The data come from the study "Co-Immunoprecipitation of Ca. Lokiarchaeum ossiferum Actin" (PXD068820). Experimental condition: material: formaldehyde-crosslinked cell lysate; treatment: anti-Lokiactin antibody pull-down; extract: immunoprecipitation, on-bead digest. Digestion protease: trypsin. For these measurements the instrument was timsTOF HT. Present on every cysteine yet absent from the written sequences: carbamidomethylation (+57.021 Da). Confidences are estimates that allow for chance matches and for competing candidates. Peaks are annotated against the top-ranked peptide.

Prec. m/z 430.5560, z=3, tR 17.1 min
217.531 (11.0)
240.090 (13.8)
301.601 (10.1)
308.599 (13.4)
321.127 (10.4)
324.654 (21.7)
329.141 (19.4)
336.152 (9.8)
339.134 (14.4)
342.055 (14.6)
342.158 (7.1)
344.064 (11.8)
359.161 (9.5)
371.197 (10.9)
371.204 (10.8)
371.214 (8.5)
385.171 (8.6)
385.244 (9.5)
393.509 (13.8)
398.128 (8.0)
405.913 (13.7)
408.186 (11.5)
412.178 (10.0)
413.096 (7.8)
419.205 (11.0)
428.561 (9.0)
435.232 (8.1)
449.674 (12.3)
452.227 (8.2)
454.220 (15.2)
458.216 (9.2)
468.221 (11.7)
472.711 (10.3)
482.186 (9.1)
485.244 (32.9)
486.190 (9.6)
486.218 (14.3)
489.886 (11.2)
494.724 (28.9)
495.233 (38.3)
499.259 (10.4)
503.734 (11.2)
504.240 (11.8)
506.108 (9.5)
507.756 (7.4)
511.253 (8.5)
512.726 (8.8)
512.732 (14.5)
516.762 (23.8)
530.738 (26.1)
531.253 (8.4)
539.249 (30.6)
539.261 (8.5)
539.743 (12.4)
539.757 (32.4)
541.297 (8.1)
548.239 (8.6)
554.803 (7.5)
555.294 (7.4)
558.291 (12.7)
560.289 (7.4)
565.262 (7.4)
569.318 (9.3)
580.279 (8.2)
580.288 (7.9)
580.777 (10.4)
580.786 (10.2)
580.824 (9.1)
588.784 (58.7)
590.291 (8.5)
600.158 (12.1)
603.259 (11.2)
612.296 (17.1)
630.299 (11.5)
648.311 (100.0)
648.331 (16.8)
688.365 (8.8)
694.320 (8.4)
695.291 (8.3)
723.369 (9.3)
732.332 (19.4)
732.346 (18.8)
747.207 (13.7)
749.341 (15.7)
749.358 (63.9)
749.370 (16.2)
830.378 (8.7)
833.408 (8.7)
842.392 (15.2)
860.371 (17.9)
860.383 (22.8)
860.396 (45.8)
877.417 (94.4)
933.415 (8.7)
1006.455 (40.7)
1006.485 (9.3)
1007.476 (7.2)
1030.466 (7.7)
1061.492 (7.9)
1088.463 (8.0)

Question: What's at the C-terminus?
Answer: Lysine, symbol K.

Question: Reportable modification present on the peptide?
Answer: The answer is no.

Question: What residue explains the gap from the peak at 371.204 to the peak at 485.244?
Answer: Delta = 114.040; match: asparagine (N) (residue mass 114.043).

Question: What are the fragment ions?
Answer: 324.65 = y5++, 371.20 = y3, 468.22 = y4-NH3, 485.24 = y4, 494.72 = y8-H2O++, 503.73 = y8++, 504.24 = y8++ isotope, 530.74 = y9-NH3++, 539.25 = y9++, 541.30 = b5, 580.28 = y10-NH3++, 580.78 = y10-NH3++ isotope, 588.78 = y10++, 630.30 = y5-H2O, 648.31 = y5, 732.33 = y6-NH3, 749.36 = y6, 860.40 = y7-NH3, 877.42 = y7, 1006.46 = y8, 1006.49 = b9

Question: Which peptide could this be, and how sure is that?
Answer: IVAEQTYNSHK
Estimated confidence: 99%
Competing matches: none close